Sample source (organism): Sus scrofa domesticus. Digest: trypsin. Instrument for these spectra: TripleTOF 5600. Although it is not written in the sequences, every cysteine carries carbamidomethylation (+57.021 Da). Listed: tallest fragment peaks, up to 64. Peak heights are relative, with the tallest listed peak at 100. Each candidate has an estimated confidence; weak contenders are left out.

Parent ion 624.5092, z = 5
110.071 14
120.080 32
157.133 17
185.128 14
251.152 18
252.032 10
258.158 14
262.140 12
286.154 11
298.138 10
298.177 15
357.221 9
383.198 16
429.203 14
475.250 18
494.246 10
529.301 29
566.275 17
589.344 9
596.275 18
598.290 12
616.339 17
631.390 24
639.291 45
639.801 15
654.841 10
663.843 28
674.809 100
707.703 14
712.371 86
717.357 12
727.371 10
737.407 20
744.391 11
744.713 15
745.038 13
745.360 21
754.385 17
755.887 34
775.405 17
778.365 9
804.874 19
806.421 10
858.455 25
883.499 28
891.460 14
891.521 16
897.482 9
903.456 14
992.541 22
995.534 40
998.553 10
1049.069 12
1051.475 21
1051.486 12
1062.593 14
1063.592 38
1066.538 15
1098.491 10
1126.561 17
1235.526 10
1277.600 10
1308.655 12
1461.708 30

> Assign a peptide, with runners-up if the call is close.
LHDQLFHCPEALFSPSLMHLESPGIDK [very strong, 99%]

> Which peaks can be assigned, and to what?
y2+ = 262.140 | y5+ = 529.301 | y6+ = 616.339 | y7+ = 745.360 | y8+ = 858.455 | y9+ = 995.534 | y10+ = 1126.561 | y12++ = 663.843 | y13++ = 712.371 | y13+++ = 475.250 | y14++ = 755.887 | b2+ = 251.152 | b6+ = 754.385 | b7+ = 891.460 | b8+ = 1051.475 | b10++ = 639.291 | b11++ = 674.809 | b12+ = 1461.708 | b13++ = 804.874 | b15+++ = 598.290 | y7-H2O+ = 727.371 | y12-H2O+ = 1308.655 | y12-H2O++ = 654.841 | internal AL-CO = 157.133 | internal AL = 185.128 | internal PEA = 298.138 | internal PSL = 298.177 | internal PSLMH = 566.275 | H immonium = 110.071 | F immonium = 120.080

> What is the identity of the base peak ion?
m/z 674.809 represents b11++, namely the first 11 residues (LHDQLFHCPEA), charge 2+.

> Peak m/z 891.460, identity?
m/z 891.460: b7+, the first 7 residues (LHDQLFH), charge 1+.

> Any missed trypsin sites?
Zero.

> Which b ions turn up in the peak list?
b2, b6, b7, b8, b10, b11, b12, b13 and b15.